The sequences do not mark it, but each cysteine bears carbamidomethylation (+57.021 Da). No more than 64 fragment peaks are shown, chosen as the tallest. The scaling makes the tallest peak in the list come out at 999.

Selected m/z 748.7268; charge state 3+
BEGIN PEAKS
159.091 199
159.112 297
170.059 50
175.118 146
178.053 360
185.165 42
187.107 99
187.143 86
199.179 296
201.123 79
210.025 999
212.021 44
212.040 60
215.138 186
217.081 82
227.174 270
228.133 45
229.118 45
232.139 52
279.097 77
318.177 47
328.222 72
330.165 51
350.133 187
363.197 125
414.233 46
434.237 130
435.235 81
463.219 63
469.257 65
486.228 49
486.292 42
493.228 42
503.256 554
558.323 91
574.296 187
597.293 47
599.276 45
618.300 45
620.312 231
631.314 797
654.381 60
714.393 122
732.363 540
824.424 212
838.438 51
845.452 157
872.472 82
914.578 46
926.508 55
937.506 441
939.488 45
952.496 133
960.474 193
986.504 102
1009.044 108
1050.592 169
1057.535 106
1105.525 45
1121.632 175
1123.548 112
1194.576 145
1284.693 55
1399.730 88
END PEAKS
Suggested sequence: VTTAHSLNIIAYDLTGAPSSGR, firm, 99%
Mods: none | Precursor error: +1.8 ppm | Intensity explained: 58% | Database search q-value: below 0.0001 | Observed mass: 2243.159 Da | Order not shown by the fragments: V1-T2, T3-S6, L7-N8, P18-S20
Ion assignments:
175.118  y1
187.143  int. LT-CO
199.179  int. II-CO
201.123  b2
215.138  int. LT
227.174  int. II
228.133  int. LN
229.118  int. DL
232.139  y2
279.097  int. YD
330.165  int. DLT
350.133  int. AYD
463.219  int. IAYD
469.257  b9²⁺
486.228  y5-NH3
493.228  int. YDLT
503.256  y5
574.296  y6
597.293  b6
631.314  y7
732.363  y8
824.424  b8
845.452  y9
937.506  b9
960.474  y10
1050.592  b10
1105.525  y11-H2O
1121.632  b11
1123.548  y11
1194.576  y12
1284.693  b12
1399.730  b13

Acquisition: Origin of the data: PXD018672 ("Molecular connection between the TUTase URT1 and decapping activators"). The sample was prepared from Arabidopsis thaliana. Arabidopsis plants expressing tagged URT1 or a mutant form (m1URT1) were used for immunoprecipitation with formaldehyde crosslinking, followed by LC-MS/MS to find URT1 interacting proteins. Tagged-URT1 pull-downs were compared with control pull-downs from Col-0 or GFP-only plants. The protease here was trypsin.